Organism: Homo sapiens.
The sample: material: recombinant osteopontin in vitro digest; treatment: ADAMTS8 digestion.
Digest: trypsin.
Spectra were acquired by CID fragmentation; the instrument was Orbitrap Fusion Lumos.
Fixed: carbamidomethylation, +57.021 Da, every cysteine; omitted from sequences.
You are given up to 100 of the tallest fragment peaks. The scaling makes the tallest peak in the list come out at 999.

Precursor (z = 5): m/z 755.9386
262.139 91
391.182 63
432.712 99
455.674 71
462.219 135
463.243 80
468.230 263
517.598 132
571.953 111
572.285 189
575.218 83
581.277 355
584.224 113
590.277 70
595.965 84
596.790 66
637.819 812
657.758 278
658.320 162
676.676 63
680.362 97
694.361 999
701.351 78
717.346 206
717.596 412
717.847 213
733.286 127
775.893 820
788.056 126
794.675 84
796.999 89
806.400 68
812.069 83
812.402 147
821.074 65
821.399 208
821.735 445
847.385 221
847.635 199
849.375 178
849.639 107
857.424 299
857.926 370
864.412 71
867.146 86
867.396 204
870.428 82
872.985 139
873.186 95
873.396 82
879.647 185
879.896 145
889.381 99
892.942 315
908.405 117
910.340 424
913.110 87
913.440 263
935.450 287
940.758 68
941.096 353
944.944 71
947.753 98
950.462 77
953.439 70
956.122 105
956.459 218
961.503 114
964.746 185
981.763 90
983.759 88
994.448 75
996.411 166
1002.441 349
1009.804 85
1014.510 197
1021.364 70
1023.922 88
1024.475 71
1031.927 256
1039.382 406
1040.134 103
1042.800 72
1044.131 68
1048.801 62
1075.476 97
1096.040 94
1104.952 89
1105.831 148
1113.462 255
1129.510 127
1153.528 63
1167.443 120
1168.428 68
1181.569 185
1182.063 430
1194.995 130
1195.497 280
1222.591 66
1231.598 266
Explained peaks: y2 +DK = 262.139; y3 +E = 391.182; y4 +A = 462.219; y5 +Q = 590.277; y7 +CC = 910.340; y7²⁺ = 455.674; y8 +E = 1039.382; y9 +Q = 1167.443; y9²⁺ = 584.224; y10²⁺ +F = 657.758; y16²⁺ = 996.411; y17²⁺ +A = 1031.927; y18²⁺ +Y = 1113.462; y19²⁺ +Y = 1194.995; y19³⁺ = 796.999; y23³⁺ = 947.753; b5 = 701.351; b6 +Y = 864.412; b6²⁺ = 432.712; b7 +A = 935.450; b7²⁺ = 468.230; b9²⁺ +PE = 581.277; b10²⁺ +L = 637.819; b11²⁺ +L = 694.361; b11³⁺ = 463.243; b12²⁺ +Y = 775.893; b12³⁺ = 517.598; b13²⁺ +Y = 857.424; b13³⁺ = 571.953; b14²⁺ +A = 892.942; b15²⁺ +N[+0.9840] = 950.462; b16²⁺ +K = 1014.510; b16³⁺ = 676.676; b17²⁺ +Y = 1096.040; b19²⁺ +N[+0.9840]G = 1182.063; b20²⁺ +V = 1231.598; b20³⁺ = 821.399; b21³⁺ +F = 870.428; b22³⁺ +Q = 913.110; b23³⁺ +E = 956.122; y6-NH3 = 733.286; y8-H2O = 1021.364; y9-H2O²⁺ = 575.218; y18-NH3²⁺ = 1104.952; b6-NH3 = 847.385; b20-H2O²⁺ = 1222.591; b13³⁺ isotope = 572.285; b20³⁺ isotope = 821.735; b13²⁺ isotope = 857.926; b22³⁺ isotope = 913.440; b23³⁺ isotope = 956.459; y19²⁺ isotope = 1195.497
First choice: RHPYFYAPELLYYAN[+0.9840]KYN[+0.9840]GVFQECCQAEDK, confident, 99%
Elemental formula: C172H239N41O52S2; Monoisotopic mass: 3774.6759 Da; Backbone bonds with an ion: 21 of 29; Source protein: Albumin (ALB, P02769); Position in protein: 168-197; Precursor neutral mass: 3774.657 Da; Order not shown by the fragments: R1-F5, P8-E9, N18-G19, D29-K30